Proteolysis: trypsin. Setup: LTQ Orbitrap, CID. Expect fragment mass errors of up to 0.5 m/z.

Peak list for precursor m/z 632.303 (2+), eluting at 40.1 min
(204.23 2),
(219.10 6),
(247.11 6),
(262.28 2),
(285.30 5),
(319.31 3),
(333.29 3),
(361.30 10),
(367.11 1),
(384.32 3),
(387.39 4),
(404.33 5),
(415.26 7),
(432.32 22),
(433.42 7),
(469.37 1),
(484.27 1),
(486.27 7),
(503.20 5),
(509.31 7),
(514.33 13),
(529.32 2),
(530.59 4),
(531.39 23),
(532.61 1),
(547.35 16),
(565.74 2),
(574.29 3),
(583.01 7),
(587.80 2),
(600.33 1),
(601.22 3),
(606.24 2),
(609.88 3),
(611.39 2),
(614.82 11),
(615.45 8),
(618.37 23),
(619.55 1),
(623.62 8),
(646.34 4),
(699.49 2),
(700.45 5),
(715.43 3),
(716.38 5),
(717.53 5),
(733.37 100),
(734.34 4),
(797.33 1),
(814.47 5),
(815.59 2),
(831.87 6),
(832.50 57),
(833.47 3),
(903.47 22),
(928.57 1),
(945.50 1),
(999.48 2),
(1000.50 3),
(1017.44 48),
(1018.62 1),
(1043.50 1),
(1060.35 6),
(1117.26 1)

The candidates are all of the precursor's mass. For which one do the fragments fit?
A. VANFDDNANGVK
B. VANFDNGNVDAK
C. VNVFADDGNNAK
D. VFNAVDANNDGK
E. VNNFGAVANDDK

D, peptide VFNAVDANNDGK.

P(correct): 99%
Identified fragments: 204.23: y2 | 247.11: b2 | 319.31: y3 | 333.29: a3 | 361.30: b3 | 404.33: a4 | 432.32: b4 | 509.31: y10++ | 514.33: b5-NH3 | 531.39: b5 | 547.35: y5 | 583.01: y11++ | 618.37: y6 | 619.55: y6 iso1 | 646.34: b6 | 699.49: b7-H2O | 700.45: b7-NH3 | 715.43: y7-H2O | 716.38: y7-NH3 | 733.37: y7 | 734.34: y7 iso1 | 832.50: y8 | 833.47: y8 iso1 | 903.47: y9 | 945.50: b9 | 1000.50: y10-NH3 | 1017.44: y10 | 1018.62: y10 iso1